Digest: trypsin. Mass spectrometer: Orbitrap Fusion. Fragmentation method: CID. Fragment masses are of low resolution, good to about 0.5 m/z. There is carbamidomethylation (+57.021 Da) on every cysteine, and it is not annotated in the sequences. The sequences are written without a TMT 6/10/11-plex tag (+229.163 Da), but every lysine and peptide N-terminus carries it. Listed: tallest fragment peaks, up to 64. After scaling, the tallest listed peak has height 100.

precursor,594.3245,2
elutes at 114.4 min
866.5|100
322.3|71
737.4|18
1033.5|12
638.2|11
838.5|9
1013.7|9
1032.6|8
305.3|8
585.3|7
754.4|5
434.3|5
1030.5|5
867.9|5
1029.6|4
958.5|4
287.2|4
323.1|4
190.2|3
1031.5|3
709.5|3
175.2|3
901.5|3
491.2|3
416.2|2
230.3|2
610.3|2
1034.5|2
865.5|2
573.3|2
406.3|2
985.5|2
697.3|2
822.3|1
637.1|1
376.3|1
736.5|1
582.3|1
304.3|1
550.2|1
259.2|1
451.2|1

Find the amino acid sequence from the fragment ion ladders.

The precursor has m/z 594.3245 and charge 2+, which gives a neutral mass of 1186.634 Da.

Here is the y series, read from the C-terminus and starting from water plus a proton (19.018):
y1 175.2: +156.2 = R
y2 322.3: +147.1 = F
y3 451.2: +128.9 = E
y ion 754.4: +303.2 = a gap that fits F + R, or M(+15.99) + R (order open)
y ion 901.5: +147.1 = F
Gap between the last y ion and the whole peptide (MH+): 286.1 = G with the terminal +229.16

From the N-terminus, the b series, with one proton (1.007) as its origin:
b1 287.2: +286.2 = G with the terminal +229.16
b2 434.3: +147.1 = F
b3 491.2: +56.9 = G
b4 638.2: +147.0 = F
b5 737.4: +99.2 = V
b6 866.5: +129.1 = E
b7 1013.7: +147.2 = F
End of the b ladder to MH+ - H2O: 155.9 = R

With a calculated mass of 1186.634 Da, GFGFVEFR is the matched peptide.

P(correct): 0.99
Marked peaks:
175.2	y1+
259.2	a1+
287.2	b1+
305.3	y2-NH3+
322.3	y2+
406.3	a2+
416.2	b2-H2O+
434.3	b2+
451.2	y3+
491.2	b3+
585.3	prec-H2O++
610.3	a4+
638.2	b4+
709.5	a5+
737.4	b5+
754.4	y6+
838.5	a6+
866.5	b6+
901.5	y7+
1013.7	b7+